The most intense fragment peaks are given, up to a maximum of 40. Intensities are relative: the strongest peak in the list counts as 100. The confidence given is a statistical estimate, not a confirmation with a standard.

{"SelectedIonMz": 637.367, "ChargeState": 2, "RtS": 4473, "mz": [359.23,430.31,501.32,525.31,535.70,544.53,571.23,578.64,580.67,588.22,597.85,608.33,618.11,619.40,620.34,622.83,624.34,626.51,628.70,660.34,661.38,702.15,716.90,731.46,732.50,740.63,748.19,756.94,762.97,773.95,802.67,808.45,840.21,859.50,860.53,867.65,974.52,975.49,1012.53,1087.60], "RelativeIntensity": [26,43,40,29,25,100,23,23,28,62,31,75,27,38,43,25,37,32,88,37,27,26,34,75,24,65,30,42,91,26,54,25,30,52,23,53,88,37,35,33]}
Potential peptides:
  VSLDQVMAALVK (secure)
Modifications: none; Matched intensity: 41%; Protein match: Pilus assembly protein FimV (BAE27_00580, A0A1E7YR21); Residues whose order the peaks leave open: V1-S2, V6-M7, L10-K12
Fragment ions: 359.23 = y3 | 430.31 = y4 | 501.32 = y5 | 525.31 = b5-H2O | 544.53 = y10++ | 624.34 = b6-H2O | 628.70 = prec-H2O++ | 731.46 = y7 | 732.50 = y7 isotope | 859.50 = y8 | 860.53 = y8 isotope | 974.52 = y9 | 975.49 = y9 isotope | 1087.60 = y10

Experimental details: Source organism: Acidithiobacillus caldus. Acetone-precipitated proteins dissolved in urea/thiourea, reduced with DTT, alkylated with iodoacetamide, digested with LysC then trypsin, desalted on STAGE tips; nano-LC with a 180 min gradient, Orbitrap MS/MS, positive mode, data-dependent acquisition. Sample conditions: strain: DSM 8584; genome: GCF_000175575.2; setting: axenic continuous culture, 38 °C; medium: Mackintosh basal salt medium with 5 mM potassium tetrathionate, pH 2.0. Proteins were digested with trypsin. Instrument: LTQ Orbitrap Elite, CID. Fragment m/z values are accurate only to about 0.5.